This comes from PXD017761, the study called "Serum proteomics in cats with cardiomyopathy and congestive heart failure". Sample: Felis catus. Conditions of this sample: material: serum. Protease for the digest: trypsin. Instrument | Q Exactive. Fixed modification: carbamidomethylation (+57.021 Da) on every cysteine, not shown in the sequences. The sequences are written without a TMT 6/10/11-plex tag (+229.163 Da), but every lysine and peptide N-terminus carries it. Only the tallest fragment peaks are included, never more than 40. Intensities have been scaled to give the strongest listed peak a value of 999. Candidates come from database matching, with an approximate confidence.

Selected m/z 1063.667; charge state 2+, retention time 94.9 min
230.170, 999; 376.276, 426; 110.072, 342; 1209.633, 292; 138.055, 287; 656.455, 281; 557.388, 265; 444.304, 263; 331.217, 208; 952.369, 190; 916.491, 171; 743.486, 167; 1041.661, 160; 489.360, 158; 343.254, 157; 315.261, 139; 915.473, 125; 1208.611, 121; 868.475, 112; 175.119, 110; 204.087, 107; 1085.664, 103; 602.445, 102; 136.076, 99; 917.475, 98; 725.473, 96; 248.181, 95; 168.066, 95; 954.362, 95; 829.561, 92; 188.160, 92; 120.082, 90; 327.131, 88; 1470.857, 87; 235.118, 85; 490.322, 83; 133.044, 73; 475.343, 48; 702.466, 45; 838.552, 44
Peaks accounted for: y1 = 376.276, y2 = 489.360, y3 = 602.445, y5 = 829.561, y7 = 1041.661, y11 = 1470.857, b1 = 331.217, b2 = 444.304, b3 = 557.388, b4 = 656.455, b5 = 743.486, b8 = 1085.664, b5-H2O = 725.473, b6-H2O = 838.552, PDN internal = 327.131, cleaved tag = 230.170
Candidates, best first:
1. TIIVSIQTPDNILIK	very high
Modified residues: only the fixed ones
Chemical formula: C92[13C]8H174N20[15N]2O27
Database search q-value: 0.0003
Protein's organism: Felis catus
Precursor neutral mass: 2125.319 Da
Residues the ladder does not order: I6-T8, P9-D10, N11-I12